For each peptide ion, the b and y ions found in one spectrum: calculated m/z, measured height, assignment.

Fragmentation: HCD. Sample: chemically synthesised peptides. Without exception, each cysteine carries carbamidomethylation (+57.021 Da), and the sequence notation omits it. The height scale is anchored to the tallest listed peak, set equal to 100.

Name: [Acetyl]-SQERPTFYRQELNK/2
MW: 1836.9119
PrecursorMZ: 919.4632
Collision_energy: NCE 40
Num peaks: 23
147.113 35 y1
258.108 94 b2
261.156 69 y2
374.240 14 y3
387.151 25 b3
503.282 7 y4
543.252 100 b4
604.296 51 b9^2
631.341 6 y5
640.305 6 b5
668.326 14 b10^2
726.391 10 y11^2
732.847 40 b11^2
741.353 33 b6
787.442 10 y6
789.389 13 b12^2
846.410 36 b13^2
888.421 73 b7
950.505 13 y7
1051.484 35 b8
1097.574 10 y8
1198.621 12 y9
1295.674 78 y10

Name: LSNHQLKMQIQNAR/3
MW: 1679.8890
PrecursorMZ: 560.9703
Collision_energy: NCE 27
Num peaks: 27
175.119 11 y1
201.123 19 b2
246.156 4 y2
360.199 23 y3
365.204 5 y6^2
411.235 19 b7^2
430.724 15 y7^2
452.225 17 b4
476.755 33 b8^2
488.258 92 y4
494.771 26 y8^2
540.785 32 b9^2
551.313 40 y9^2
580.284 43 b5
597.327 15 b10^2
601.342 100 y5
615.343 45 y10^2
683.872 58 y11^2
693.368 46 b6
729.400 57 y6
740.894 56 y12^2
784.410 54 y13^2
821.463 20 b7
860.441 58 y7
952.503 4 b8
988.536 10 y8
1101.620 8 y9

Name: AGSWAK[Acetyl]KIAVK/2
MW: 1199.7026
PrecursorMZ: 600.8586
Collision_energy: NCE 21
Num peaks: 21
147.113 96 y1
216.098 5 b3
246.181 42 y2
317.218 43 y3
402.177 8 b4
430.302 32 y4
473.214 15 b5
478.272 27 b9^2
493.313 77 y8^2
527.806 27 b10^2
536.829 79 y9^2
558.397 32 y5
565.340 47 y10^2
643.320 33 b6
728.503 55 y6
771.415 20 b7
799.540 77 y7
884.499 34 b8
955.536 60 b9
985.619 15 y8
1054.604 100 b10

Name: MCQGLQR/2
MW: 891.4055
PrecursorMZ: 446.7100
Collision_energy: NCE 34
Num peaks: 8
175.119 31 y1
292.078 19 b2
303.178 14 y2
381.190 7 y6^2
416.262 9 y3
473.283 72 y4
601.342 100 y5
761.372 64 y6

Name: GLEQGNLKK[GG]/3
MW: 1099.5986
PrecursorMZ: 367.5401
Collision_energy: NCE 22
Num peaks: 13
171.113 100 b2
251.671 2 y3^2
261.156 31 y1
308.692 21 y4^2
337.203 17 y5^2
389.251 31 y2
401.233 20 y6^2
420.732 3 b8^2
465.754 23 y7^2
502.335 29 y3
522.296 5 y8^2
616.378 37 y4
673.399 95 y5

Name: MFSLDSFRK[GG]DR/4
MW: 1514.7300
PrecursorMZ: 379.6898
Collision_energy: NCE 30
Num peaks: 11
175.119 36 y1
279.116 12 b2
290.146 4 y2
344.696 3 y4^2
366.148 11 b3
418.230 12 y5^2
461.746 89 y6^2
519.260 100 y7^2
532.284 6 y3
575.802 57 y8^2
619.318 96 y9^2